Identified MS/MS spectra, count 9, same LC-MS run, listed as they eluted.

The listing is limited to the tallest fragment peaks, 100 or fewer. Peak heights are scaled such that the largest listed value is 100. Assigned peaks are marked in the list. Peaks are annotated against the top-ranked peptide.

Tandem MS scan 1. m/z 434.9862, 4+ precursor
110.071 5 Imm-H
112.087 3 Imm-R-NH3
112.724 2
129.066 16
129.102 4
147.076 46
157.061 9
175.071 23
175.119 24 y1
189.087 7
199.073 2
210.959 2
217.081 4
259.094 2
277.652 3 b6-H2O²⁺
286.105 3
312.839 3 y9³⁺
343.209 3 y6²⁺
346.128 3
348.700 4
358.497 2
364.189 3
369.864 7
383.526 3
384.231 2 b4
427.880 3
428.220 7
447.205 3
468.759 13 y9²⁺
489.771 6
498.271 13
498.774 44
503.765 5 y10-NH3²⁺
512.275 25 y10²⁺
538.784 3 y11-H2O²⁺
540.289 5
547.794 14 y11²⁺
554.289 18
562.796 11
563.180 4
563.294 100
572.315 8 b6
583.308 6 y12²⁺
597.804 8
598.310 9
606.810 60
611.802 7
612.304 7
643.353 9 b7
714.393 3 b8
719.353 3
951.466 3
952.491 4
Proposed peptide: GRVATSAASGGHGSPLRR - 0.90
Chemical formula: C70H121N29O23
Calculated monoisotopic mass: 1735.9190 Da
Error: -1.9 ppm
Bond coverage: 7 of 17

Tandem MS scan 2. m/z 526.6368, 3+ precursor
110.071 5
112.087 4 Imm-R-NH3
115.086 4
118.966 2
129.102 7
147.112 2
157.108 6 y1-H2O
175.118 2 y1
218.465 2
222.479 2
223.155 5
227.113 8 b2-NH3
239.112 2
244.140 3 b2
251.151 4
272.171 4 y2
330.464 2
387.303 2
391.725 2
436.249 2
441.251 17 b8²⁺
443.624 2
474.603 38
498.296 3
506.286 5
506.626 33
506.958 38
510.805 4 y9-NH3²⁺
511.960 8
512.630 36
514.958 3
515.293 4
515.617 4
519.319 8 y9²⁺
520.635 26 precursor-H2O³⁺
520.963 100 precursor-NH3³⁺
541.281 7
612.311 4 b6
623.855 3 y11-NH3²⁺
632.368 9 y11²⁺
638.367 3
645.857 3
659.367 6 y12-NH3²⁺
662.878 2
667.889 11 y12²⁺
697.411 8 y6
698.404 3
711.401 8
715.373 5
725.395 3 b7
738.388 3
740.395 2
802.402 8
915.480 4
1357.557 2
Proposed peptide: SRAPEALRPTARPR - 0.99
Chemical formula: C66H116N26O19
Calculated monoisotopic mass: 1576.8910 Da
Error: -1.5 ppm
Bond coverage: 8 of 13

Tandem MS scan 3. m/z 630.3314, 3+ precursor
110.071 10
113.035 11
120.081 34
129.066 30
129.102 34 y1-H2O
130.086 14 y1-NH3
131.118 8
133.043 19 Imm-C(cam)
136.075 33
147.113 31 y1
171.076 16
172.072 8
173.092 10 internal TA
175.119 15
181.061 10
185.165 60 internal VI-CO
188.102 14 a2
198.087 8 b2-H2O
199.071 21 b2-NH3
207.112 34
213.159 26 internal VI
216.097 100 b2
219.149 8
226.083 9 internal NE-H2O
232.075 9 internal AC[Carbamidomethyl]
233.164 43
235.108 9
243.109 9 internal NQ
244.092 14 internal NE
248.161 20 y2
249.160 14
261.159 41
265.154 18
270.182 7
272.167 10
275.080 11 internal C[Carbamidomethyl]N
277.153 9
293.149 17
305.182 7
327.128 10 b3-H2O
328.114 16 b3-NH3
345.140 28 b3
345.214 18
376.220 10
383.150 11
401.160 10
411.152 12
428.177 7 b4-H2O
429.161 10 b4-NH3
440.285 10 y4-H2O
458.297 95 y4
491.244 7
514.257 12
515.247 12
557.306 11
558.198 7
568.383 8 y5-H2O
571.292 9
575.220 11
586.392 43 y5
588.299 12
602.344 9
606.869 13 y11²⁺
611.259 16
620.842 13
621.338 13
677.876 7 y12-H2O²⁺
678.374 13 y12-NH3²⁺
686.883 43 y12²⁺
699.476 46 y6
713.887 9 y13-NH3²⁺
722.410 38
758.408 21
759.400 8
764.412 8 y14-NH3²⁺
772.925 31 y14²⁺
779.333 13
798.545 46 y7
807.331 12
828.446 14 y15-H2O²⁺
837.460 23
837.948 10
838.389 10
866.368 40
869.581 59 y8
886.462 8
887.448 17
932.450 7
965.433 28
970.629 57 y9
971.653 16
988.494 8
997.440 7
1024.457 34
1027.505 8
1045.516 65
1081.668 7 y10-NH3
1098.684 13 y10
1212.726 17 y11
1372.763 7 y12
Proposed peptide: TNETAC[Carbamidomethyl]NQTAVIKPLTK - 0.99
Chemical formula: C79H137N23O28S
Calculated monoisotopic mass: 1887.9724 Da
Error: -0.0 ppm
Bond coverage: 13 of 16

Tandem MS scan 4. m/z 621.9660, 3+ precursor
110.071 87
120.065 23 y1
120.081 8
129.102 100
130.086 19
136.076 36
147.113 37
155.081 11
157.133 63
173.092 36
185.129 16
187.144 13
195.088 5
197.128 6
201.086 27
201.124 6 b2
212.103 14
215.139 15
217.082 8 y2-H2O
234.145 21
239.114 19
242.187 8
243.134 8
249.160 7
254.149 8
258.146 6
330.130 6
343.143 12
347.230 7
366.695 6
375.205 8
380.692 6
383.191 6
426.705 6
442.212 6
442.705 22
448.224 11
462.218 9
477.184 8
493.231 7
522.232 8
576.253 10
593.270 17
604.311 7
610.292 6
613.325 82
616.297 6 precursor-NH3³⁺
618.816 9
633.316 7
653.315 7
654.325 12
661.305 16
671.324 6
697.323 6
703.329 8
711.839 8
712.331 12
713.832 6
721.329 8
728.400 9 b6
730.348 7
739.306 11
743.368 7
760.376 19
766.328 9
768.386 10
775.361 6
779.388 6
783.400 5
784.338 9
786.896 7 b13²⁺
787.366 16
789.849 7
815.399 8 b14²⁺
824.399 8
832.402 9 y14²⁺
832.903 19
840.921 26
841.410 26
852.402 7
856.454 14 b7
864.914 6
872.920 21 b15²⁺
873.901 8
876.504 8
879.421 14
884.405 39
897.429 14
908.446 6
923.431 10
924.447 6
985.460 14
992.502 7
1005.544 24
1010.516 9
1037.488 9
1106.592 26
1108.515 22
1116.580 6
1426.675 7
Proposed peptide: ISRLEEQLGRM[Oxidation]ENGDT - 0.90
Chemical formula: C74H126N24O30S
Calculated monoisotopic mass: 1862.8792 Da
Error: -1.6 ppm
Bond coverage: 6 of 15
Probable second peptide in the scan: HTESLESLLSK (2+, m/z 622.33): 147.113 (y1); 234.145 (y2); 239.114 (b2); 347.230 (y3); 876.504 (y8); 897.429 (b8); 1005.544 (y9); 1010.516 (b9); 1106.592 (y10)

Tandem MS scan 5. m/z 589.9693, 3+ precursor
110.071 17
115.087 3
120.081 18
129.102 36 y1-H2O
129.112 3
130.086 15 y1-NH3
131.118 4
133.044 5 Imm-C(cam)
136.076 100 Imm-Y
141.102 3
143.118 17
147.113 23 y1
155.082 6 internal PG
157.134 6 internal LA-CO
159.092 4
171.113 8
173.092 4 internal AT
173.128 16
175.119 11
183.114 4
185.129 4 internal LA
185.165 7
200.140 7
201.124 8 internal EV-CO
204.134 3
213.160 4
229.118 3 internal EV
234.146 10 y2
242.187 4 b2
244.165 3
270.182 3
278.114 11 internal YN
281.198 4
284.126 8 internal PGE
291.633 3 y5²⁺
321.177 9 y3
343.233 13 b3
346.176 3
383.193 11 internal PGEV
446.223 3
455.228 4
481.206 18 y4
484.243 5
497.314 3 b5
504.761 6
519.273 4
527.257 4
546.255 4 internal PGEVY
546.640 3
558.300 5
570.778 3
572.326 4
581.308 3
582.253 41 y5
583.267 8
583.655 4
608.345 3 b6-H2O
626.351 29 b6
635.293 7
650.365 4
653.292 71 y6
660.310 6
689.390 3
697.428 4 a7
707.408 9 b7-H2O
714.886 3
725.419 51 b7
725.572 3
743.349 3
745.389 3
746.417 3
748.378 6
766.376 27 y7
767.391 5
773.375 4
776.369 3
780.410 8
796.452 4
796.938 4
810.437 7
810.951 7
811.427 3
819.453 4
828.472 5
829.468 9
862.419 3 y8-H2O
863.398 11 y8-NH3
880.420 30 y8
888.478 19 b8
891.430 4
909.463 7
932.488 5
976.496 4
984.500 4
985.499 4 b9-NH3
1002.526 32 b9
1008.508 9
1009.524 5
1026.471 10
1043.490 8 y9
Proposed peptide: KLTPGEVYNLATC[Carbamidomethyl]SSK - 0.99
Chemical formula: C76H126N20O26S
Calculated monoisotopic mass: 1766.8873 Da
Error: -0.7 ppm
Bond coverage: 13 of 15

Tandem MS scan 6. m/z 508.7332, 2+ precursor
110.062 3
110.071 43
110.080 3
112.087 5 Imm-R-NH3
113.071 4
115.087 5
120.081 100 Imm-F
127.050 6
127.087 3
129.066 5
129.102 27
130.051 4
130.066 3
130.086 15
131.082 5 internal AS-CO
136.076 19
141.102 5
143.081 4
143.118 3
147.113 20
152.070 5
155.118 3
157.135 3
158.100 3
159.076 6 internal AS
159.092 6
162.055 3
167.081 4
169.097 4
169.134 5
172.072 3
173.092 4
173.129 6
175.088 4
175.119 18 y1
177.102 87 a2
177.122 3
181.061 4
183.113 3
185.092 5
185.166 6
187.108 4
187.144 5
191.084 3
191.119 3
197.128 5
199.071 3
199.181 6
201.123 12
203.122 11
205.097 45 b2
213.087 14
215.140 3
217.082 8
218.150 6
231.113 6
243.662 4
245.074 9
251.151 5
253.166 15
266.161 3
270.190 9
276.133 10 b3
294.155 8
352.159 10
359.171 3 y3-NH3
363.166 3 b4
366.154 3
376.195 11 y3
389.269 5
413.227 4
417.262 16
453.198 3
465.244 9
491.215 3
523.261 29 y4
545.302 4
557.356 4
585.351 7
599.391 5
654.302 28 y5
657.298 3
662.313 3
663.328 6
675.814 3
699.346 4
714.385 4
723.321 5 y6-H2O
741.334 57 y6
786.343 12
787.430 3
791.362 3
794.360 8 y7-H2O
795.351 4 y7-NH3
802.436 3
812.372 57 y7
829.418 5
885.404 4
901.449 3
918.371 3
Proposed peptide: GFASMFSNR - 0.99
Chemical formula: C44H65N13O13S
Calculated monoisotopic mass: 1015.4546 Da
Error: -2.7 ppm
Bond coverage: 6 of 8

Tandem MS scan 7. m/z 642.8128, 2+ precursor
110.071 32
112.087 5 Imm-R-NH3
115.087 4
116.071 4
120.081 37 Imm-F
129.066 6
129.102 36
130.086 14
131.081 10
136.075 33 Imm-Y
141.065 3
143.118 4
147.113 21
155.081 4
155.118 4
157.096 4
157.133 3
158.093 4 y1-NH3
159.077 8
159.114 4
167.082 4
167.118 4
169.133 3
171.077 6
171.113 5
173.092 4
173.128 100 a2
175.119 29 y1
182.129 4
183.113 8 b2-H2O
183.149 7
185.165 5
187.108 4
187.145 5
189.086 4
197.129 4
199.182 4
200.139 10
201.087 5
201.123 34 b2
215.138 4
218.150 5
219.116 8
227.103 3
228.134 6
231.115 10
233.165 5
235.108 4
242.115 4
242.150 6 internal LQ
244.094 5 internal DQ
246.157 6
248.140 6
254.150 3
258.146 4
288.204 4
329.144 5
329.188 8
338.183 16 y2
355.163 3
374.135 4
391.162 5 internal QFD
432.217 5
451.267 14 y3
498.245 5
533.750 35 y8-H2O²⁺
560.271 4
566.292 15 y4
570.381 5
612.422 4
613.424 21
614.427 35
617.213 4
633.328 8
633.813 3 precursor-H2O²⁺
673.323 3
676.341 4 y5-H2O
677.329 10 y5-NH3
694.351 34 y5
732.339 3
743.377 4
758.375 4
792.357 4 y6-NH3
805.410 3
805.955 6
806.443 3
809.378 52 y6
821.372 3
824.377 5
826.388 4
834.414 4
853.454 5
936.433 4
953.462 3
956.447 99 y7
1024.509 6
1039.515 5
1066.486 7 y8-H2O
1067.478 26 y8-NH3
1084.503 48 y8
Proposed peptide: SLQFDQDIYR - 0.99
Chemical formula: C57H85N15O19
Calculated monoisotopic mass: 1283.6146 Da
Error: -2.8 ppm
Bond coverage: 8 of 9

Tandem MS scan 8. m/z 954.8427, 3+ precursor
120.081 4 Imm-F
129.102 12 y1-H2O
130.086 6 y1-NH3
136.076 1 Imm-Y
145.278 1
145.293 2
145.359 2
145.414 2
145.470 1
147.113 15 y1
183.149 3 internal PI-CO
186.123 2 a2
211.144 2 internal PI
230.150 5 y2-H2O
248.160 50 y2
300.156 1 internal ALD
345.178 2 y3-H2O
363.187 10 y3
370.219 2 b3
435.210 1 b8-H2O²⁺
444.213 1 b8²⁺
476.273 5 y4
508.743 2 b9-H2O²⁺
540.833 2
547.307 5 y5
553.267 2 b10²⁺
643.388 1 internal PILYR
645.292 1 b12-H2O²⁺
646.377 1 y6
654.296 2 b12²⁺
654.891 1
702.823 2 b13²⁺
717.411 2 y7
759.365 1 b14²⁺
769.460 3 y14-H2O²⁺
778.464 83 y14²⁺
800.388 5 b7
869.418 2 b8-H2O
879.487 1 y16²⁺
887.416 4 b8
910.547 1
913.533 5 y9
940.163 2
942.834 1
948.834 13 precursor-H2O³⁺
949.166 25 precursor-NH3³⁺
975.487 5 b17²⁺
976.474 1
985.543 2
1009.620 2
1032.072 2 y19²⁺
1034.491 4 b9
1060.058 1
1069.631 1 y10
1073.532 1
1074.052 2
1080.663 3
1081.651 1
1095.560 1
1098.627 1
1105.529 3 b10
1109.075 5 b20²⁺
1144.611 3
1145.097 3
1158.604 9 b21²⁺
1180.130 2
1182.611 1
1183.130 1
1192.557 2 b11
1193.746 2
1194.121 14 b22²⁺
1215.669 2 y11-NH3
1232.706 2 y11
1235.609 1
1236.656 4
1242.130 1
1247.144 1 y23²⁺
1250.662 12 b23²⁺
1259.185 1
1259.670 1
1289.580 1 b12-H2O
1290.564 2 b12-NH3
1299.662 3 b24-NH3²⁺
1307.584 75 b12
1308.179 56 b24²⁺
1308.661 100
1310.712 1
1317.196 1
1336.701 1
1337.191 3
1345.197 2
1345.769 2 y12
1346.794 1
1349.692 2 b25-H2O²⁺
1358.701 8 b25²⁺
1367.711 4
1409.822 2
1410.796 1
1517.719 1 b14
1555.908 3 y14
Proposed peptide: NVREATESFASDPILYRPVAVALDTK - 0.90
Chemical formula: C127H204N34O41
Calculated monoisotopic mass: 2861.4923 Da
Error: +4.9 ppm
Bond coverage: 19 of 25

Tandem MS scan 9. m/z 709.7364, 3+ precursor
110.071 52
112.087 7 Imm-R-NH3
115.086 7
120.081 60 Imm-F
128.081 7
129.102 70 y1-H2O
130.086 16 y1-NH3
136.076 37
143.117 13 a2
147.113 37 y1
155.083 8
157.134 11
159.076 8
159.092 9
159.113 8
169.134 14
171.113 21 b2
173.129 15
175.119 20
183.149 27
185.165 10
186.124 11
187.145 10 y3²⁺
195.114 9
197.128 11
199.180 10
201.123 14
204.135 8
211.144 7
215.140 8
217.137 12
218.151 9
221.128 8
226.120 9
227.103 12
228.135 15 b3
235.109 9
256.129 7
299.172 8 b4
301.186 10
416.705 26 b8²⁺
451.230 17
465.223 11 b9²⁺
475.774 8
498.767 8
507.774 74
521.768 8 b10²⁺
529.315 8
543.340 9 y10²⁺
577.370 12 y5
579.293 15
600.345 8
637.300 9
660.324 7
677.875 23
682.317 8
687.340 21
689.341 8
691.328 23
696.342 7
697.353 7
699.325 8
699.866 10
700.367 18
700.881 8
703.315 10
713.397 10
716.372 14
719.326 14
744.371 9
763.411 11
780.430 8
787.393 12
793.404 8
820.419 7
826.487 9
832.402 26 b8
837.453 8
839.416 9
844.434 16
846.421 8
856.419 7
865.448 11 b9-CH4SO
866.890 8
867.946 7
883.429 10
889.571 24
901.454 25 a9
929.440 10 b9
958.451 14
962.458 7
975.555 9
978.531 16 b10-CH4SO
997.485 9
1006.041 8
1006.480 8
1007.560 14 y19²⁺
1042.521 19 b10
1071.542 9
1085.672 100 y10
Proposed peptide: IGGATERM[Oxidation]PIPVIQAFGILK - 0.99
Chemical formula: C97H163N25O26S
Calculated monoisotopic mass: 2126.1922 Da
Error: -2.3 ppm
Bond coverage: 10 of 19

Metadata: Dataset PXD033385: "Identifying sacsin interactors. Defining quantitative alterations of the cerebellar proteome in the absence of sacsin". The study covers Homo sapiens and Mus musculus. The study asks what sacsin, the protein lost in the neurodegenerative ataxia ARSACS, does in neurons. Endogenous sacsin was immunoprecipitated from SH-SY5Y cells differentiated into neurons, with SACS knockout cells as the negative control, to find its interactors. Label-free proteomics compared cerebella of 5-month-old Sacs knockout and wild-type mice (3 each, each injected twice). Experimental condition: strain: C57BL/6; material: cerebellum; genotype: wild type; extract: whole tissue lysate (8 M urea); method: Orbitrap Exploris 480. Proteolytic enzyme: trypsin. Fragmentation | HCD.